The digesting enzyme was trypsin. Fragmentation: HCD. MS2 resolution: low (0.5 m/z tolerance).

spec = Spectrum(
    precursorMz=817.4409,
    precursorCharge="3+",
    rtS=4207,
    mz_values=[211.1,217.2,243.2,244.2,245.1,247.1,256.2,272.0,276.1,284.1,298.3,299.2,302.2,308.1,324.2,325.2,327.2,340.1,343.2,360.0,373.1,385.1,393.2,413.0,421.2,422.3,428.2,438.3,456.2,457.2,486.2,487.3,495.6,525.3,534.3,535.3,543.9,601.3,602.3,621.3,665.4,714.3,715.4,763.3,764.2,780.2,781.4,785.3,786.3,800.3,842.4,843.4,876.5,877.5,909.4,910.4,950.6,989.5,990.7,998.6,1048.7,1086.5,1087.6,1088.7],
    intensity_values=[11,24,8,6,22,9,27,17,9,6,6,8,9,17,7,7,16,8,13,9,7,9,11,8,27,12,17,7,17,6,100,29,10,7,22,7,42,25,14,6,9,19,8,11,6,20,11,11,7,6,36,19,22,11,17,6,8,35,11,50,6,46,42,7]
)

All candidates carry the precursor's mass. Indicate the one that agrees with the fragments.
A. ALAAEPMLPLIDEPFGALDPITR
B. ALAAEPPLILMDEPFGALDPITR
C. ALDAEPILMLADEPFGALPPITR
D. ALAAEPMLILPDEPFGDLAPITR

Answer: B (ALAAEPPLILMDEPFGALDPITR). Series b and y, matched ions: 16 for A, 18 for B, 4 for C and 16 for D.

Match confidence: 0.99
Peak annotations:
y4	486.2
y10	1086.5
y10^2+	543.9
y8	842.4
y9 or b10	989.5
y4 iso1	487.3
b3	256.2
y5	601.3
b9	876.5
y6	714.3
y8 iso1	843.4
a5	428.2
b5	456.2
b4	327.2
b8	763.3
b9 iso1	877.5
y7	785.3
y7^2+	393.2
y2	276.1
a4	299.2
y6 iso1	715.4
a6	525.3
b5-H2O	438.3
b8 iso1	764.2
b5 iso1	457.2